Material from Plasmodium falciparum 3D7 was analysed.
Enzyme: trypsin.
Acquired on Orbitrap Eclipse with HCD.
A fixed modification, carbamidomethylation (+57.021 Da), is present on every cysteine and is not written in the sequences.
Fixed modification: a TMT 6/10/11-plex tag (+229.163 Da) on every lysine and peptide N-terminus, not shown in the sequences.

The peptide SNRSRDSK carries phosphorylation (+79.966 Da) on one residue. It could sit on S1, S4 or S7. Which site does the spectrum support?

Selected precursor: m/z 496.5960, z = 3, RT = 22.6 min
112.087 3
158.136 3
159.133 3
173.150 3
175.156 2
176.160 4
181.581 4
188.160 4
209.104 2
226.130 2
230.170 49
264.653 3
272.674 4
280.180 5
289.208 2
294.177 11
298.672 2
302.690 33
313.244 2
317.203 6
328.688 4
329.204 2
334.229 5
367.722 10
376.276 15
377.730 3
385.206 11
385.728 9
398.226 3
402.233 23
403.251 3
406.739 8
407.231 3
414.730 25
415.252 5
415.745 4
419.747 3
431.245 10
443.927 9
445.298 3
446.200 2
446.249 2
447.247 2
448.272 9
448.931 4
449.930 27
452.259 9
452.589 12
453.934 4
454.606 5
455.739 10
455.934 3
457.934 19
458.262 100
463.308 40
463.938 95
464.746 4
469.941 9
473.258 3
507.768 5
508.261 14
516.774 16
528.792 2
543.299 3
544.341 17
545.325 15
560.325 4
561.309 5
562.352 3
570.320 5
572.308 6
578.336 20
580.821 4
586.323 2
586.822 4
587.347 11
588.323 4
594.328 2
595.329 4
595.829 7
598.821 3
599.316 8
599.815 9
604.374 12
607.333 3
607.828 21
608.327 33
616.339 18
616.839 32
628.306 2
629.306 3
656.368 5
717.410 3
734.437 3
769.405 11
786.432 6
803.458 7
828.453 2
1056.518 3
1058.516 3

The answer is S4, corresponding to SNRS[+79.9663]RDSK. The fragment evidence, b3^2+ at 294.177, b2 at 431.245 and b3 at 587.347, agrees with S4 but not with S1. The evidence from y4^2+ at 367.722, y2 at 463.308 and y3 at 578.336 fits S4 and not S7.

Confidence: 99%
Peak labels:
mz,ion
376.276,y1
463.308,y2
578.336,y3
734.437,y4
367.722,y4^2+
317.203,b1
431.245,b2
587.347,b3
294.177,b3^2+
445.298,y2-H2O
560.325,y3-H2O
561.309,y3-NH3
717.410,y4-NH3
803.458,y5-H3PO4
402.233,y5-H3PO4^2+
570.320,b3-NH3
656.368,b4-H3PO4
328.688,b4-H3PO4^2+
406.739,b5-H3PO4^2+
507.768,b7-H3PO4^2+
289.208,a1
403.251,a2
463.938,precursor-H3PO4^3+
112.087,imm(R-NH3)
230.170,cleaved tag